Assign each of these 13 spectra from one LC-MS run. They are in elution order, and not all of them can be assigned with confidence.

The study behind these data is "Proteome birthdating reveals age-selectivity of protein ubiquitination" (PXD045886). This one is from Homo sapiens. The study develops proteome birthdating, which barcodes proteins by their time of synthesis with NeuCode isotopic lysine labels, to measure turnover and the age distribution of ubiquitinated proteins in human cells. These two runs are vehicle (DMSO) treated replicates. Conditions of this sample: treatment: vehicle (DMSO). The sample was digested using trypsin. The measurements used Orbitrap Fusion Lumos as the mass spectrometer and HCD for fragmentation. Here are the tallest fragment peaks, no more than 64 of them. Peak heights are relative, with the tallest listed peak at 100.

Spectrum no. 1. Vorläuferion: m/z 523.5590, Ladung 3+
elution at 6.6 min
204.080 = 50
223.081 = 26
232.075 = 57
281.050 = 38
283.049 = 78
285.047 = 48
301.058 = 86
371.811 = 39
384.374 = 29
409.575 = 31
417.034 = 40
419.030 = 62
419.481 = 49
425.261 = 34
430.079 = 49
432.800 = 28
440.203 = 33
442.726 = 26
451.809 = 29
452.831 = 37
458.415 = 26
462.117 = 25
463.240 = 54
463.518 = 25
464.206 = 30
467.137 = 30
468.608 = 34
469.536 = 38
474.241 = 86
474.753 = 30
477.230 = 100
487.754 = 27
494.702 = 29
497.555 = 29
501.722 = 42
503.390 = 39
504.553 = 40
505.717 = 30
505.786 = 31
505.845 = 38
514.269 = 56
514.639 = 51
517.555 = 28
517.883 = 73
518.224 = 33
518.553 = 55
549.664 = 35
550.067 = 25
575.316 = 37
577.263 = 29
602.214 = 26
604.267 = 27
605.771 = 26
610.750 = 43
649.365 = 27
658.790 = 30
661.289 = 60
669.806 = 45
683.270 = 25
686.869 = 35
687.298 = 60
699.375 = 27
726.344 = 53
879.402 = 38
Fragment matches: a_2 (204.08), b_2 (232.08), y_7 2+ (440.20), y_5 (477.23), precursor-H2O 3+ (517.56), precursor-NH3 3+ (517.88), b_10 2+ (610.75), y_7 (879.40)
Possible identities: {"C[Carbamidomethyl]AQGC[Carbamidomethyl]IC[Carbamidomethyl]K[GG]GASDK": 0.80, "C[Carbamidomethyl]AQGC[Carbamidomethyl]IC[Carbamidomethyl]KGASDK[GG]": 0.10}
Protein match: Metallothionein-2 (MT2A, P02795); Location: 44-56; Precursor neutral mass: 1567.655 Da

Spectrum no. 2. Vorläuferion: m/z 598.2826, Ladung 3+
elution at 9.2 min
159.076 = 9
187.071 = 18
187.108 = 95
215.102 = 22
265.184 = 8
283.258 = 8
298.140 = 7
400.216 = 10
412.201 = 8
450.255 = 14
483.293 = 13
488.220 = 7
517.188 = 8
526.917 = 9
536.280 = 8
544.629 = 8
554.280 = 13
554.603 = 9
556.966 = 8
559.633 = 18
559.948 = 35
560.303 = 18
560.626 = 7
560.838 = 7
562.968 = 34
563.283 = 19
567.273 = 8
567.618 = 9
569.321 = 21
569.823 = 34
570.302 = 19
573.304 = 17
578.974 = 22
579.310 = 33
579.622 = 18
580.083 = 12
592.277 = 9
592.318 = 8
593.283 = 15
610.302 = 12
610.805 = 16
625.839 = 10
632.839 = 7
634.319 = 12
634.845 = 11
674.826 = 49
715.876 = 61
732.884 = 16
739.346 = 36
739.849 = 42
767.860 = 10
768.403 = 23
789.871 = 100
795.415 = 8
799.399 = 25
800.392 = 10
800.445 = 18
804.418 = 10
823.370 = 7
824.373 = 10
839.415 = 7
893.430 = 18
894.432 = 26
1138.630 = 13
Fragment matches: a_2 (187.11), b_2 (215.10), b_3-H2O (298.14), y_12 3+ (526.92), precursor-H2O 3+ (592.28), y_9 2+ (610.30), y_9 2+ 13C (610.81), y_10 2+ (674.83), y_11 2+ (739.35), y_11 2+ 13C (739.85), y_12 2+ (789.87)
Possible identities: {"DVTEESVTEDDK[GG]RR": 0.90}
Monoisotopic mass: 1791.8235 Da; Precursor mass error: +1.4 ppm; Explained intensity: 33%; Protein match: Overexpressed in colon carcinoma 1 protein (OCC1, Q8TAD7); Location: 23-36; Precursor neutral mass: 1791.826 Da; Residues whose order the peaks leave open: D1-V2, S6-R14

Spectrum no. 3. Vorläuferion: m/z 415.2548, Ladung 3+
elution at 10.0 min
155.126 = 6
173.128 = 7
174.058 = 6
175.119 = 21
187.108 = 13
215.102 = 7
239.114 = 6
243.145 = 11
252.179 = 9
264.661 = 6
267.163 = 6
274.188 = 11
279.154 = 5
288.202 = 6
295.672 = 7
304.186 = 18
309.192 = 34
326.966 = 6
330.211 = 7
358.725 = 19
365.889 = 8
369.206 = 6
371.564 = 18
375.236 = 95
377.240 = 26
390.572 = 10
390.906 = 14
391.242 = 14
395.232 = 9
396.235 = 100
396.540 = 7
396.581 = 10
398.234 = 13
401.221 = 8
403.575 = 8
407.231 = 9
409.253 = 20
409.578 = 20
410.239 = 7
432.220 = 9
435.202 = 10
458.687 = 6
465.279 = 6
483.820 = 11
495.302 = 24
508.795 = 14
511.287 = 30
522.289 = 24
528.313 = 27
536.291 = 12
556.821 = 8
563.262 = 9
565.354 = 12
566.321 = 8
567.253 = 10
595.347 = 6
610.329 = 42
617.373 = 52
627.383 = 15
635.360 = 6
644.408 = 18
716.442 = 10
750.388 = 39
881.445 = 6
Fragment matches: y_1 (175.12), b_5 2+ (264.66), y_2 (274.19), y_4 2+ (309.19), y_5 2+ (358.73), y_3 (375.24), y_6-NH3 2+ (407.23), precursor-H2O 3+ (409.25), precursor-NH3 3+ (409.58), y_7 2+ (465.28), y_8 2+ (508.80), b_5-NH3 (511.29), b_5 (528.31), y_4 (617.37), b_6 (627.38), y_5 (716.44)
Possible identities: {"KVSVNVK[GG]TVR": 0.99}
Monoisotopic mass: 1242.7408 Da; Precursor mass error: +1.4 ppm; Explained intensity: 38%; Protein match: Caveolae-associated protein 1 (CAVIN1, Q6NZI2); Location: 116-125; Precursor neutral mass: 1242.743 Da; Residues whose order the peaks leave open: K1-V2, V4-N5

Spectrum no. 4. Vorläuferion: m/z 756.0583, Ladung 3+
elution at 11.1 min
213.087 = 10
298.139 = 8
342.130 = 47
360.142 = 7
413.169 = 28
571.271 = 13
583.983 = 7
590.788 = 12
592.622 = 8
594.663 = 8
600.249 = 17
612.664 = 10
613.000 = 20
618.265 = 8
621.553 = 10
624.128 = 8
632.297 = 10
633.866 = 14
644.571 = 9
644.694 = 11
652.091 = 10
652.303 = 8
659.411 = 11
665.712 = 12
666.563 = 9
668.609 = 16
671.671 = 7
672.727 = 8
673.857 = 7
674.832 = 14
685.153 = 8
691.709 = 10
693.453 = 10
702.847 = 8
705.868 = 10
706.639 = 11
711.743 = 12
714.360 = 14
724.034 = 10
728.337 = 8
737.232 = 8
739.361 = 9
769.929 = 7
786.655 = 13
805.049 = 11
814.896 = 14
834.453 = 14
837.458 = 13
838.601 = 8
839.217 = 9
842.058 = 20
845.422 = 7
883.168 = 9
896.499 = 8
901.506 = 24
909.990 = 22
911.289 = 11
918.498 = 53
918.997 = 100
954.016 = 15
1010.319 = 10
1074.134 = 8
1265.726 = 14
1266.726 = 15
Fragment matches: PAE internal (298.14), b_3-H2O (342.13), b_3 (360.14), b_4-H2O (413.17), PAETAT internal (571.27), y_14 2+ (769.93), y_15 2+ (834.45), y_7 (901.51), y_17-NH3 2+ (909.99), y_17 2+ (918.50), y_17 2+ 13C (919.00), y_18 2+ (954.02), y_11 (1265.73), y_11 13C (1266.73)
Possible identities: {"[Acetyl]-SETAPAETATPAPVEKSPAK[GG]K": 0.55, "[Acetyl]-SETAPAETATPAPVEK[GG]SPAKK": 0.25, "[Acetyl]-SETAPAETATPAPVEKSPAKK[GG]": 0.10}
Protein match: Histone H1.5 (H1-5, P16401); Location: 2-22; Precursor neutral mass: 2265.153 Da

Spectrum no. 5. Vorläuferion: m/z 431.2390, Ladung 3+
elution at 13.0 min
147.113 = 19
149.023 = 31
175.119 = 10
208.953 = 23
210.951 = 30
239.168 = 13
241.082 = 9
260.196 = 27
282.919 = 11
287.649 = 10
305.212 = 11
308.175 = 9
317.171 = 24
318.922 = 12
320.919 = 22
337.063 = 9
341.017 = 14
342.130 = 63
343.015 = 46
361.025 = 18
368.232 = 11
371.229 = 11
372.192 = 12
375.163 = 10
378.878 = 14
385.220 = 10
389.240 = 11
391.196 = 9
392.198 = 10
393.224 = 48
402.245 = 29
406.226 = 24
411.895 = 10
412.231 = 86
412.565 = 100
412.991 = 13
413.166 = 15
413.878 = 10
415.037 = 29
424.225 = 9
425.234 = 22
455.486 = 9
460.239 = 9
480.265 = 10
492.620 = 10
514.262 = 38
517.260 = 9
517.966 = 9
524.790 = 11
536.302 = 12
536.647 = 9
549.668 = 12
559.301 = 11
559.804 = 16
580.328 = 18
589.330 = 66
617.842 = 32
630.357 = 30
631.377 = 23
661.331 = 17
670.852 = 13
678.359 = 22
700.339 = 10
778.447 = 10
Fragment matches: y_1 (147.11), y_2 (260.20), y_3-H2O (371.23), b_3 (385.22), y_3 (389.24), precursor-H2O 3+ (425.23), b_4 (514.26), y_4 (631.38), b_5 (661.33), y_5 (778.45)
Possible identities: {"VREEFK[GG]ELK": 0.90}
Monoisotopic mass: 1290.6932 Da; Precursor mass error: +1.5 ppm; Explained intensity: 14%; Protein match: Prelamin-A/C (LMNA, P02545); Location: 109-117; Precursor neutral mass: 1290.695 Da; Residues whose order the peaks leave open: V1-E3

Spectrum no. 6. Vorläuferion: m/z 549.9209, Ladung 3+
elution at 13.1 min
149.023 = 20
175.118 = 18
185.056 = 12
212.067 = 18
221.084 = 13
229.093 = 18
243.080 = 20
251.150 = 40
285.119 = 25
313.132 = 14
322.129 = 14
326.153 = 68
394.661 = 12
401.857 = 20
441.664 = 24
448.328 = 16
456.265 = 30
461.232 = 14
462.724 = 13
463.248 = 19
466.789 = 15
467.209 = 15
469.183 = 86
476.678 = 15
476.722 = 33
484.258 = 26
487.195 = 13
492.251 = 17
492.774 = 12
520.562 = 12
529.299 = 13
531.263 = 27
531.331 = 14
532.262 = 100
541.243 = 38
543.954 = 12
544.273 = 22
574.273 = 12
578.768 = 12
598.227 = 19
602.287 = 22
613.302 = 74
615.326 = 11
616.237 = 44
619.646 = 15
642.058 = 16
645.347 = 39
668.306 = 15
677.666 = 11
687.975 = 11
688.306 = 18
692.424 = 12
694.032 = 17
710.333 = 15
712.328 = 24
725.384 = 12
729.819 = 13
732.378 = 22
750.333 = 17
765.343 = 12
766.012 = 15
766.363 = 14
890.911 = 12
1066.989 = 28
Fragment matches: y_1 (175.12), b_2-NH3 (212.07), b_2 (229.09), b_6 2+ (394.66), y_4 (532.26), y_5 (645.35), y_11 2+ (710.33), y_6 (732.38)
Possible identities: {"NNSDK[GG]DQSLGNWR": 0.99}
Monoisotopic mass: 1646.7397 Da; Precursor mass error: +0.7 ppm; Explained intensity: 17%; Protein match: Lamin-B2 (LMNB2, Q03252); Location: 490-502; Precursor neutral mass: 1646.741 Da; Residues whose order the peaks leave open: S3-D6, G10-W12

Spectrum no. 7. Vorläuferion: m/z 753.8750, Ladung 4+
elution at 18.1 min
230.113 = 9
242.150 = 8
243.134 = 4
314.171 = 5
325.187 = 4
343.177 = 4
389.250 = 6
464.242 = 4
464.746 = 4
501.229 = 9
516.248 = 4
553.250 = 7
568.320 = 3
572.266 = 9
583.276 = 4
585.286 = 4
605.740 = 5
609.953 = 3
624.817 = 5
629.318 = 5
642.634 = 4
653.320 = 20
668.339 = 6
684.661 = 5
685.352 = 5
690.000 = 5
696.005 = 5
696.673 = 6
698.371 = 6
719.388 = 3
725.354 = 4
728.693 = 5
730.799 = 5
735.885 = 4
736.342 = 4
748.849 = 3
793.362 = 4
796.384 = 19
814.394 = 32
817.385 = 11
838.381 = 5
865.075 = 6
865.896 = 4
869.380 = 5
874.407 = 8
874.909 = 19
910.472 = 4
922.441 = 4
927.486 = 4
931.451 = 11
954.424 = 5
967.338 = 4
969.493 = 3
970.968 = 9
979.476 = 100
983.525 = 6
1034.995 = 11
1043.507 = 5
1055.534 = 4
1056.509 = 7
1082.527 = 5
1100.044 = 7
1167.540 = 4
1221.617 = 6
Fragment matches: b_2 (230.11), IQ internal (242.15), LE internal (243.13), ALE internal (314.17), PLN internal (325.19), y_2 (389.25), b_5 (501.23), y_12 3+ (516.25), b_6 (572.27), y_14 3+ (583.28), y_16 3+ (653.32), b_7 (685.35), y_17 3+ (696.01), b_8-H2O (796.38), b_8 (814.39), y_13 2+ (817.39), y_14-NH3 2+ (865.90), y_14 2+ (874.41), y_15-NH3 2+ (922.44), y_16-NH3 2+ (970.97), y_16 2+ (979.48), y_17-NH3 2+ (1035.00), y_17 2+ (1043.51), b_10 (1055.53), y_18 2+ (1100.04)
Possible identities: {"TQDGVALEIQPLNSQEGIDNEEKDK[GG]K": 0.70, "TQDGVALEIQPLNSQEGIDNEEKDKK[GG]": 0.10, "TQDGVALEIQPLNSQEGIDNEEK[GG]DKK": 0.05}
Protein match: Plasma membrane calcium-transporting ATPase 4 (ATP2B4, P23634); Location: 315-340; Precursor neutral mass: 3011.471 Da

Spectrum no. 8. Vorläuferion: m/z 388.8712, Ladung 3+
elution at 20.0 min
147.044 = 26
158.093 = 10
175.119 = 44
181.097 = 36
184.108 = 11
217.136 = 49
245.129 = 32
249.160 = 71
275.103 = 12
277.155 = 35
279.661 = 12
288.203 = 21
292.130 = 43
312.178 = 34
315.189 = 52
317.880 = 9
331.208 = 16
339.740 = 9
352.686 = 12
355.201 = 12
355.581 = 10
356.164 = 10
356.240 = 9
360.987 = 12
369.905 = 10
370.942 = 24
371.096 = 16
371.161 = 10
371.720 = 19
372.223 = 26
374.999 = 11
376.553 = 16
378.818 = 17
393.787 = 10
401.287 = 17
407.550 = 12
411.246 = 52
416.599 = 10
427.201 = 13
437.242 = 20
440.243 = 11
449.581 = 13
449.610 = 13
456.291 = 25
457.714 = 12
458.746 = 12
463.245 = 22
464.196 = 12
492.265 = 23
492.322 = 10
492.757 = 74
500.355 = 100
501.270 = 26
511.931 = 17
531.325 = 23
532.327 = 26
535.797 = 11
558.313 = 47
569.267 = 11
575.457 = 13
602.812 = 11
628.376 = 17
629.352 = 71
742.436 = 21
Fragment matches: y_1-NH3 (158.09), y_1 (175.12), b_2-NH3 (275.10), y_4 2+ (279.66), b_2 (292.13), y_2 (312.18), y_6 2+ (371.72), y_3 (411.25), y_7 2+ (437.24), y_8-NH3 2+ (492.76), y_8 2+ (501.27), y_4 (558.31), y_5 (629.35), y_6 (742.44)
Possible identities: {"YQMLAFVHR": 0.99}
Monoisotopic mass: 1163.5910 Da; Precursor mass error: +0.7 ppm; Explained intensity: 33%; Protein match: ARF GTPase-activating protein GIT2 (GIT2, Q14161); Location: 111-119; Precursor neutral mass: 1163.592 Da; Residues whose order the peaks leave open: none

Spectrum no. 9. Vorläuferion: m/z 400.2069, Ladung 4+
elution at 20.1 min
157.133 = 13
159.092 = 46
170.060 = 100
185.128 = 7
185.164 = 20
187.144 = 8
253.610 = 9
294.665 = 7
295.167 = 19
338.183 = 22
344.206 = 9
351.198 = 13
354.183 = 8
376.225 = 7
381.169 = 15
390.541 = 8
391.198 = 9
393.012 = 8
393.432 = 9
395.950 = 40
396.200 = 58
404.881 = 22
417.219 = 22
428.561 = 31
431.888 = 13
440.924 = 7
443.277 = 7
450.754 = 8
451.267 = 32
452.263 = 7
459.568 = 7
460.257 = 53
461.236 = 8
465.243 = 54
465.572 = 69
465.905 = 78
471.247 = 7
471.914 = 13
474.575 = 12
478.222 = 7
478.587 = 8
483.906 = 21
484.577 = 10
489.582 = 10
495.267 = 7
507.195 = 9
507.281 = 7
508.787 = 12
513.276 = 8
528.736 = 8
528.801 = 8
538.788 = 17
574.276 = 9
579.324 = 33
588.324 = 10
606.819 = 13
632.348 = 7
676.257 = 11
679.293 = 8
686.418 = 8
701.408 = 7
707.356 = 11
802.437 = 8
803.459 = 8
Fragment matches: immonium W (159.09), b_4-NH3 2+ (253.61), y_4 2+ (294.67), y_2 (338.18), precursor-NH3 4+ (395.95), precursor-NH3 4+ 13C (396.20), y_9 3+ (404.88), y_10 3+ (428.56), y_3 (451.27), y_11 3+ (471.25), b_9 2+ (574.28), y_4 (588.32), y_9 2+ (606.82), y_5 (701.41)
Possible identities: {"WQAHC[Carbamidomethyl]LTLHIYR": 0.99}
Monoisotopic mass: 1596.7984 Da; Precursor mass error: +0.1 ppm; Explained intensity: 27%; Protein match: E3 ubiquitin-protein ligase UBR4 (UBR4, Q5T4S7); Location: 3426-3437; Precursor neutral mass: 1596.798 Da; Residues whose order the peaks leave open: H4-T7, Y11-R12

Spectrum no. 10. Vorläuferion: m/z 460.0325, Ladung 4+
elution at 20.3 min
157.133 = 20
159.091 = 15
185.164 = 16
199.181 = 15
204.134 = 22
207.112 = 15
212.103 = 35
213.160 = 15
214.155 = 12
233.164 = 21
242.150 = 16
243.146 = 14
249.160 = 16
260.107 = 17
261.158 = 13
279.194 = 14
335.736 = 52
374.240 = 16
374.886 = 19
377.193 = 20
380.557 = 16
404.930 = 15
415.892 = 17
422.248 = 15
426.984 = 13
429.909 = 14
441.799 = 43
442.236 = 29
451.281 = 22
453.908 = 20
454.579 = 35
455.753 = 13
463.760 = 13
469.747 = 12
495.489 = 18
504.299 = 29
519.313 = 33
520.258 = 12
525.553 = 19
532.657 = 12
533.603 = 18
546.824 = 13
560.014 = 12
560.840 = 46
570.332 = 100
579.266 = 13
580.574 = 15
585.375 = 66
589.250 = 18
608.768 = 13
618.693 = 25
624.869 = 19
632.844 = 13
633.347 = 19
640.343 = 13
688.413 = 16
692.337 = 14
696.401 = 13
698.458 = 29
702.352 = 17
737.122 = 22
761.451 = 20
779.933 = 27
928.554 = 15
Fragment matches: y_2 (204.13), a_2 (233.16), b_2-H2O (243.15), b_2 (261.16), y_4 (374.24), y_10 3+ (380.56), y_10 2+ (570.33), b_5 (585.38), b_6 (698.46), y_8 (928.55)
Possible identities: {"FLKPVIPNIQAK[GG]GLGK": 0.90}
Monoisotopic mass: 1836.0985 Da; Precursor mass error: +1.3 ppm; Explained intensity: 23%; Protein match: Protocadherin beta-11 (PCDHB11, Q9Y5F2); Location: 766-781; Precursor neutral mass: 1836.101 Da; Residues whose order the peaks leave open: F1-L2, K3-V5, P7-N8, I9-K12, G13-L14, G15-K16

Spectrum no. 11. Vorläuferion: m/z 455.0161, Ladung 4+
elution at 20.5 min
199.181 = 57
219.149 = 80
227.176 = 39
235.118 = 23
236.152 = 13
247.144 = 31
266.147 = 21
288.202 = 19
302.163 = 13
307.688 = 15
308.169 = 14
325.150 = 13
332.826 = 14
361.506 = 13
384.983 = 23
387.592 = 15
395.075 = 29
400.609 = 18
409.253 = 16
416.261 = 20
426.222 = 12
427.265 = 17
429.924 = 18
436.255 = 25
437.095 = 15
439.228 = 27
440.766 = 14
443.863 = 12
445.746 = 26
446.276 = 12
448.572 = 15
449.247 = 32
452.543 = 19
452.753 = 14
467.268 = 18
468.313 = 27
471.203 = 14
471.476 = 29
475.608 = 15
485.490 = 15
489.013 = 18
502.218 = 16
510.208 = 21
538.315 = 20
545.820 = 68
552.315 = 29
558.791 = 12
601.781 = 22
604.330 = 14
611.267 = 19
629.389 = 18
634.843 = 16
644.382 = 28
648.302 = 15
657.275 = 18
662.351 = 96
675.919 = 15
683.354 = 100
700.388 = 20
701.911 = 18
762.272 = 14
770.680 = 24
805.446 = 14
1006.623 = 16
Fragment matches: y_4 2+ (266.15), y_2 (288.20), y_3 (416.26), y_9 2+ (545.82)
Possible identities: {"K[GG]AGKLDPHLVLDQLR": 0.70, "KAGK[GG]LDPHLVLDQLR": 0.20}
Protein match: Myosin-9 (MYH9, P35579); Location: 679-693; Precursor neutral mass: 1816.035 Da

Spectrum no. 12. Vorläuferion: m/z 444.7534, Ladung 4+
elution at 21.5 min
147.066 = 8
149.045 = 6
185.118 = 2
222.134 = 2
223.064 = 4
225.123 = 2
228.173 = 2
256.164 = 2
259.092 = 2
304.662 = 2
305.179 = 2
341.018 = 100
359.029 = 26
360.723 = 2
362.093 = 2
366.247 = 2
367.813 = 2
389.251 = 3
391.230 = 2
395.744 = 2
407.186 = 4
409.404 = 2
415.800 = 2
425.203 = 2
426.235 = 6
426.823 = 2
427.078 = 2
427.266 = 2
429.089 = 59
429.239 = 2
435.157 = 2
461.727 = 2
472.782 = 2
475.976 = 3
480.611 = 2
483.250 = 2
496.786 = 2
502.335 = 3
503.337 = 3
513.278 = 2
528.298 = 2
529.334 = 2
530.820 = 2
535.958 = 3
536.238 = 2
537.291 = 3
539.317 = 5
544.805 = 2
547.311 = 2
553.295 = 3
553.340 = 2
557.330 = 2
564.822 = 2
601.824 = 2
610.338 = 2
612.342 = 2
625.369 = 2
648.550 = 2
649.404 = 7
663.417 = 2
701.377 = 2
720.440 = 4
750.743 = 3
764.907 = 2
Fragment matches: b_2 (228.17), y_5 2+ (360.72), y_2 (389.25), b_4-H2O (426.24), y_7-H2O 2+ (472.78), y_3 (502.34), a_5 (529.33), b_5-H2O (539.32), b_5 (557.33), y_9-NH3 2+ (601.82), y_9 2+ (610.34), y_4 (649.40), y_5 (720.44)
Possible identities: {"KVESLQEEIAFLK[GG]K": 0.70, "KVESLQEEIAFLKK[GG]": 0.20}
Protein match: Vimentin (VIM, P08670); Location: 223-236; Precursor neutral mass: 1774.984 Da

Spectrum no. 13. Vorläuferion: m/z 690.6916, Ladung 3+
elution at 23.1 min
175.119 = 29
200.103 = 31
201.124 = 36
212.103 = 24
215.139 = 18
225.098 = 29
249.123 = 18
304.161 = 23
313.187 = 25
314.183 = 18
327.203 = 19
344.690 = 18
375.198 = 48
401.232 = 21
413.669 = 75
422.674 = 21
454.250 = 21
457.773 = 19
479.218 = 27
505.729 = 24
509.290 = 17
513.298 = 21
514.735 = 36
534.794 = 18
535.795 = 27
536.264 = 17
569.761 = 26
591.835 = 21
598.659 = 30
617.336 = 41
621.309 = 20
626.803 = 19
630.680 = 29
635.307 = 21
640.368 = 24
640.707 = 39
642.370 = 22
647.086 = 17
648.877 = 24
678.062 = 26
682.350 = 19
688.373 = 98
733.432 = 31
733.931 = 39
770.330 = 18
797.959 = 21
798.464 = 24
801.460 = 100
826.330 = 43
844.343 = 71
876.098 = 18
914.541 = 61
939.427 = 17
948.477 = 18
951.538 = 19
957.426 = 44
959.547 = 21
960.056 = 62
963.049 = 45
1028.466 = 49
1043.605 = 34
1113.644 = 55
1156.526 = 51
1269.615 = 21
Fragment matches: y_1 (175.12), AQ internal (200.10), TL internal (215.14), b_2 (225.10), y_2 (304.16), LAQ internal (313.19), AK[GG] internal (314.18), y_5 2+ (344.69), y_3 (375.20), y_6 2+ (401.23), b_8-H2O 2+ (413.67), b_8 2+ (422.67), y_7 2+ (457.77), b_9 2+ (479.22), b_10-H2O 2+ (505.73), b_10 2+ (514.74), b_11-H2O 2+ (569.76), y_4 (617.34), b_12 2+ (635.31), y_5 (688.37), y_6 (801.46), b_8-H2O (826.33), b_8 (844.34), y_7 (914.54), b_17 2+ (948.48), b_9 (957.43), b_10 (1028.47), y_9 (1113.64), b_11 (1156.53), b_12 (1269.62)
Possible identities: {"SHDTTSNTLAQLLAK[GG]AER": 0.99}
Monoisotopic mass: 2069.0501 Da; Precursor mass error: +1.4 ppm; Explained intensity: 58%; Protein match: Caveolae-associated protein 3 (CAVIN3, Q969G5); Location: 70-87; Precursor neutral mass: 2069.053 Da; Residues whose order the peaks leave open: S1-H2, D3-T8